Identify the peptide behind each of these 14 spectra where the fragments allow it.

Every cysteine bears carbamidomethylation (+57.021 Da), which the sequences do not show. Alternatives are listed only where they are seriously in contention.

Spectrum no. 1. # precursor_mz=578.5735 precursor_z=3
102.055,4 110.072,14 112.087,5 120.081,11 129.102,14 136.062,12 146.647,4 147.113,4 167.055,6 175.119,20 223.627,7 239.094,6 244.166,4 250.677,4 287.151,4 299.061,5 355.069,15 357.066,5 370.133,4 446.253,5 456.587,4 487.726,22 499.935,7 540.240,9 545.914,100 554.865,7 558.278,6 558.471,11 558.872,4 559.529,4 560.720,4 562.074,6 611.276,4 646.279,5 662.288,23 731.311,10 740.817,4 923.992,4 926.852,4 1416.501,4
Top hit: no peptide assigned
Measured neutral mass: 1732.699 Da

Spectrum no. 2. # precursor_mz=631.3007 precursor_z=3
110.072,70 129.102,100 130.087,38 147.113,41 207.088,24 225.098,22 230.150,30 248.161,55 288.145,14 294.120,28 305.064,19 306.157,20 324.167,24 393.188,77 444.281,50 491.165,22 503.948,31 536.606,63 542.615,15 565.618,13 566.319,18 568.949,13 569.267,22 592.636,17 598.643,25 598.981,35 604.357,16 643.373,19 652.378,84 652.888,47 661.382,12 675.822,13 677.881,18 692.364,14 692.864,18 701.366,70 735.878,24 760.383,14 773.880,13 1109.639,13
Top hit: no peptide assigned
Measured neutral mass: 1890.880 Da

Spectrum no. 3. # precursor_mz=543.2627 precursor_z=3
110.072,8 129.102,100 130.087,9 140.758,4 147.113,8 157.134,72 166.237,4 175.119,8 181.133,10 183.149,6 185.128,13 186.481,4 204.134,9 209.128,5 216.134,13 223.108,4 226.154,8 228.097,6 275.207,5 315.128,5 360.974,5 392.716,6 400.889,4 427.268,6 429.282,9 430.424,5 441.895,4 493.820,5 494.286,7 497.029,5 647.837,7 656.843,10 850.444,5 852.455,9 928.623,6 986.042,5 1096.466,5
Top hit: unidentified
Measured neutral mass: 1626.766 Da

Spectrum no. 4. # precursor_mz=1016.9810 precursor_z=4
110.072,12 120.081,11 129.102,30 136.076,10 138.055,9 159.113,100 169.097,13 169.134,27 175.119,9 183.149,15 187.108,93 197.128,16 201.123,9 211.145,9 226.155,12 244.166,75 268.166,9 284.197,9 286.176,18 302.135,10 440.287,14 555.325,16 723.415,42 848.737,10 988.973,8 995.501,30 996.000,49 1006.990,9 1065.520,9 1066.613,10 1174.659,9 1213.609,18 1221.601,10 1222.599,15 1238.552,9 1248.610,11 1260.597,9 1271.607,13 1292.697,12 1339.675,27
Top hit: no peptide assigned
Measured neutral mass: 4063.895 Da

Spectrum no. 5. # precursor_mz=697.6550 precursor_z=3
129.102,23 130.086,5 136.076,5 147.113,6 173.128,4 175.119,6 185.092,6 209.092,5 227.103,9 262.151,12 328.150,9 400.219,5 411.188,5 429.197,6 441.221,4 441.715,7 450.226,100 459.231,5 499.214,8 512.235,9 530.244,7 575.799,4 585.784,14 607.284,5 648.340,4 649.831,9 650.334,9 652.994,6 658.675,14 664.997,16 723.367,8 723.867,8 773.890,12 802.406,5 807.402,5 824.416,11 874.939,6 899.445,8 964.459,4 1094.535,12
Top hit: (ac)-TTTTTFKGVDPNSRNS(ph)SR
Probability correct: 45%
Other candidates: (ac)-TTTTTFKGVDPNS(ph)RNSSR, 45%; (ac)-TTTTTFKGVDPNSRNSS(ph)R, 5%
Same sequence; the site is what is uncertain.
Measured neutral mass: 2089.943 Da
Peak annotations, taking the likeliest candidate:
129.102,23 [n/a] 130.086,5 [n/a] 136.076,5 [n/a] 147.113,6 [n/a] 173.128,4 [n/a] 175.119,6 [y1] 185.092,6 [n/a] 209.092,5 [n/a] 227.103,9 [b2-H2O] 262.151,12 [y2] 328.150,9 [b3-H2O] 400.219,5 [internal KGVD] 411.188,5 [n/a] 429.197,6 [b4-H2O] 441.221,4 [n/a] 441.715,7 [n/a] 450.226,100 [y8-H3PO4(2+)] 459.231,5 [n/a] 499.214,8 [y8(2+)] 512.235,9 [n/a] 530.244,7 [b5-H2O] 575.799,4 [n/a] 585.784,14 [y11-H3PO4(2+)] 607.284,5 [n/a] 648.340,4 [n/a] 649.831,9 [y12-H3PO4(2+)] 650.334,9 [y12-H3PO4(2+) M+1] 652.994,6 [n/a] 658.675,14 [n/a] 664.997,16 [prec-H3PO4(3+)] 723.367,8 [y13-H3PO4(2+)] 723.867,8 [y13-H3PO4(2+) M+1] 773.890,12 [y14-H3PO4(2+)] 802.406,5 [y7-H3PO4] 807.402,5 [n/a] 824.416,11 [y15-H3PO4(2+)] 874.939,6 [y16-H3PO4(2+)] 899.445,8 [y8-H3PO4] 964.459,4 [n/a] 1094.535,12 [b10]

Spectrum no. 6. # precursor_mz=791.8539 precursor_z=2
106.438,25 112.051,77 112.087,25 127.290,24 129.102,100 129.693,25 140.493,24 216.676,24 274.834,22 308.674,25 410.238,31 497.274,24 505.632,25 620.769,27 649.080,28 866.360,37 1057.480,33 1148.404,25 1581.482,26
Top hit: not identified
Measured neutral mass: 1581.693 Da

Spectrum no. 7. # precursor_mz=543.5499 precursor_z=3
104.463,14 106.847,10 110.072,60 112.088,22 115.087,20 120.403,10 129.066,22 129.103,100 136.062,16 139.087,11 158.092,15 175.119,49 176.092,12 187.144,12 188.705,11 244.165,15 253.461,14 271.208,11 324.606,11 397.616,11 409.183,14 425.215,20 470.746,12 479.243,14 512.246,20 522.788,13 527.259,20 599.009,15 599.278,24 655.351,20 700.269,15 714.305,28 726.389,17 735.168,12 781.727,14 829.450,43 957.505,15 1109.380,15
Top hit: unassigned
Measured neutral mass: 1627.628 Da

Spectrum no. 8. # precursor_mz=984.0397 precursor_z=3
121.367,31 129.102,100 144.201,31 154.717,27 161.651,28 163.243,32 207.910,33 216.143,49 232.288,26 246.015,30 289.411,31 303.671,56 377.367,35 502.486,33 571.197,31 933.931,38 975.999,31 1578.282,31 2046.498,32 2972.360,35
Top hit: no confident match
Measured neutral mass: 2949.097 Da

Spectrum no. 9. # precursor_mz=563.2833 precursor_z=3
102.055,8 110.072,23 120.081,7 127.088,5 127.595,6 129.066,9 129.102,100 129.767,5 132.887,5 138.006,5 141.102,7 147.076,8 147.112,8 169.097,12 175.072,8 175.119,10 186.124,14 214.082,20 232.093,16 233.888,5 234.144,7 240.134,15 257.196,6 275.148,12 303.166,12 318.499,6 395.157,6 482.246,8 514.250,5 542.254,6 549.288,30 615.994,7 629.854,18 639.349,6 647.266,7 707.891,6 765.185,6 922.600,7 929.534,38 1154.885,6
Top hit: unassigned
Measured neutral mass: 1686.828 Da

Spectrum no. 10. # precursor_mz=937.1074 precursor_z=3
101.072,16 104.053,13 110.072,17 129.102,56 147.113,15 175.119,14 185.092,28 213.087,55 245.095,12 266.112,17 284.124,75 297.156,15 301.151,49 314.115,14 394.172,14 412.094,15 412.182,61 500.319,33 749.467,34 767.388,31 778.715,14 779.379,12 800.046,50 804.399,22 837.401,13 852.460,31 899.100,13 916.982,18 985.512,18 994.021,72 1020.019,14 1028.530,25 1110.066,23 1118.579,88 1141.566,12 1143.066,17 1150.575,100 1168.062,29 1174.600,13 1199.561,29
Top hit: unidentified
Measured neutral mass: 2808.300 Da

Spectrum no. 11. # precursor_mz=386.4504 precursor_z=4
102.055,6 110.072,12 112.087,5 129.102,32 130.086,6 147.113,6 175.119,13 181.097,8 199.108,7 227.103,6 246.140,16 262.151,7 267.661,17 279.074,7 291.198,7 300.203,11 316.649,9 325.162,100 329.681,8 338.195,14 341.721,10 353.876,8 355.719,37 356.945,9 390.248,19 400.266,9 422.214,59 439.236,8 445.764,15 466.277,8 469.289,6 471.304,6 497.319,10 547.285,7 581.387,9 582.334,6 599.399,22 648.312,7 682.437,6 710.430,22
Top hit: no confident match
Measured neutral mass: 1541.772 Da

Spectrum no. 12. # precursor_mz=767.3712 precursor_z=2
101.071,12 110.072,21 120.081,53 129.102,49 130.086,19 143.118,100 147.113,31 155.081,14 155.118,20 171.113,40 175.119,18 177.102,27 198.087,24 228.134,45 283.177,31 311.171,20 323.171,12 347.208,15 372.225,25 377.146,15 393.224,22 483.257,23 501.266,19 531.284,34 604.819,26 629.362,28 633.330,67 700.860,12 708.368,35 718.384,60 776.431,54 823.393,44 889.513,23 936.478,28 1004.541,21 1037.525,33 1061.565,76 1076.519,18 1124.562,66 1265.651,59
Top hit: GIGFGDIFKEGS(ph)VK
Probability correct: 99%
Molecular formula: C67H105N16O23P; Precursor error: +0.2 ppm; Measured neutral mass: 1532.728 Da; Order taken from the database: G1-I2, F4-V13
Peak annotations:
101.071,12 [n/a] 110.072,21 [n/a] 120.081,53 [immonium F] 129.102,49 [y1-H2O] 130.086,19 [y1-NH3] 143.118,100 [a2] 147.113,31 [y1] 155.081,14 [n/a] 155.118,20 [n/a] 171.113,40 [b2] 175.119,18 [n/a] 177.102,27 [n/a] 198.087,24 [n/a] 228.134,45 [b3] 283.177,31 [n/a] 311.171,20 [n/a] 323.171,12 [n/a] 347.208,15 [n/a] 372.225,25 [y4-H3PO4] 377.146,15 [internal GFGD] 393.224,22 [n/a] 483.257,23 [n/a] 501.266,19 [y5-H3PO4] 531.284,34 [y10-H3PO4(2+)] 604.819,26 [y11-H3PO4(2+)] 629.362,28 [y6-H3PO4] 633.330,67 [y12-H3PO4(2+)] 700.860,12 [n/a] 708.368,35 [n/a] 718.384,60 [prec-H3PO4(2+)] 776.431,54 [y7-H3PO4] 823.393,44 [n/a] 889.513,23 [y8-H3PO4] 936.478,28 [n/a] 1004.541,21 [y9-H3PO4] 1037.525,33 [n/a] 1061.565,76 [y10-H3PO4] 1076.519,18 [n/a] 1124.562,66 [n/a] 1265.651,59 [y12-H3PO4]

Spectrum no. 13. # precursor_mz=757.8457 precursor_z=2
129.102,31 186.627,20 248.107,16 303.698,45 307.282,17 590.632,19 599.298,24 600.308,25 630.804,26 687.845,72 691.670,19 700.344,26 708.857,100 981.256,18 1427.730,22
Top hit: unidentified
Measured neutral mass: 1513.677 Da

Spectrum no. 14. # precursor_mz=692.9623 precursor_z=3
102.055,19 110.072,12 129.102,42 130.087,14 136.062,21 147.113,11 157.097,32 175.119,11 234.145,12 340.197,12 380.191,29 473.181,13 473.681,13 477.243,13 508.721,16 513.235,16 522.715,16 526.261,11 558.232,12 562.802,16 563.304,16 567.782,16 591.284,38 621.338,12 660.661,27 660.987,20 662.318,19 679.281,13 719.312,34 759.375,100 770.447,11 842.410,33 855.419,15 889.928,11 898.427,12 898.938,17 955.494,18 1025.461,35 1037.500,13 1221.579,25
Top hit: unknown
Measured neutral mass: 2075.865 Da

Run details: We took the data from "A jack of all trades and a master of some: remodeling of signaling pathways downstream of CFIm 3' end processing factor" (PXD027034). In terms of species, the sample is from Homo sapiens. The study examines the signalling pathways downstream of the mammalian 3' end processing factor CFIm. Human cell lines with siRNA knockdown or stable overexpression of CFIm25 (NUDT21) or CFIm68 (CPSF6) were profiled by multi-omics, including TMT-labelled proteome and phosphoproteome analysis. These runs are phosphopeptide-enriched TMT pools that each combine several conditions. Acquisition instrument: Q Exactive HF.